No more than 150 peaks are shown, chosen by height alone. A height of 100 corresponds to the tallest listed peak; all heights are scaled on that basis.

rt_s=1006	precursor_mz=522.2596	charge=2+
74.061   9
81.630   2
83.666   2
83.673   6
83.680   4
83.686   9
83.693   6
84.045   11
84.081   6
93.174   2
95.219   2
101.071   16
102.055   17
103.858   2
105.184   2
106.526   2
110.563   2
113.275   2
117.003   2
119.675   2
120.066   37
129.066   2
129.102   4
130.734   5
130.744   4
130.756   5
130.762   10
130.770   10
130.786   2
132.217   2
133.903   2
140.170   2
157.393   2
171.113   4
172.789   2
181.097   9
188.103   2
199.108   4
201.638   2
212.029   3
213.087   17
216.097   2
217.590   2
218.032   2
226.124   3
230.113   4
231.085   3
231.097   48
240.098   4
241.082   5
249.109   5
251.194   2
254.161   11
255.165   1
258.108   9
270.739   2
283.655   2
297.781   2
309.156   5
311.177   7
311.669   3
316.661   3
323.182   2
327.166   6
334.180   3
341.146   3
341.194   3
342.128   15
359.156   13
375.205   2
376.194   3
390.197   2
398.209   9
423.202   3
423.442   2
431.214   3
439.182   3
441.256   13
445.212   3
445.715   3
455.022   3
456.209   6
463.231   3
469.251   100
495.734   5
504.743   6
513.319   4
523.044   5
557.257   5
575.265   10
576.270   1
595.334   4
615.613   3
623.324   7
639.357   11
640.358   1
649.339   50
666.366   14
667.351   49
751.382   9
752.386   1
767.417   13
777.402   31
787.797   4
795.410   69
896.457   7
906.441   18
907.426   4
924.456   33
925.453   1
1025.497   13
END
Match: RPSQPTQET - near certain, 99%
PTMs: none
Calculated monoisotopic mass: 1042.5043 Da
Matched intensity: 70%
Cleavages seen: 7 of 8
Protein's organism: Homo sapiens
Measured neutral mass: 1042.505 Da
Residues the ladder does not order: R1-P2
Matched peaks: 74.061 = immonium T; 84.045 = immonium E-H2O; 101.071 = immonium Q; 102.055 = y1-H2O; 120.066 = y1; 171.113 = int(PT-CO); 181.097 = int(PT-H2O); 188.103 = int(SQ-CO); 199.108 = int(PT); 216.097 = int(SQ); 226.124 = b4-H2O^2+; 230.113 = int(TQ); 231.097 = y2-H2O; 240.098 = int(QE-H2O); 249.109 = y2; 254.161 = b2; 255.165 = b2 iso1; 258.108 = int(QE); 283.655 = b5^2+; 309.156 = int(QPT-H2O); 323.182 = b3-H2O; 327.166 = int(QPT); 334.180 = b6^2+; 341.194 = b3; 359.156 = y3-H2O; 398.209 = b7^2+; 441.256 = a4; 456.209 = int(PTQE); 469.251 = b4; 557.257 = y5-H2O; 575.265 = y5; 576.270 = y5 iso1; 639.357 = a6; 640.358 = a6 iso1; 649.339 = b6-H2O; 667.351 = b6; 767.417 = a7; 777.402 = b7-H2O; 795.410 = b7; 896.457 = a8; 906.441 = b8-H2O; 907.426 = b8-NH3; 924.456 = b8; 925.453 = b8 iso1

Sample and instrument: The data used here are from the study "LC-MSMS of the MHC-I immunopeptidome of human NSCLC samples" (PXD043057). Sample origin: Homo sapiens. Sample conditions: material: lung tumor tissue; clinical group: non-small cell lung carcinoma; extract: MHC class I immunoprecipitation (W6/32), eluted peptides. Prep note: protease digestion skipped. Mass spectrometer: orbitrap.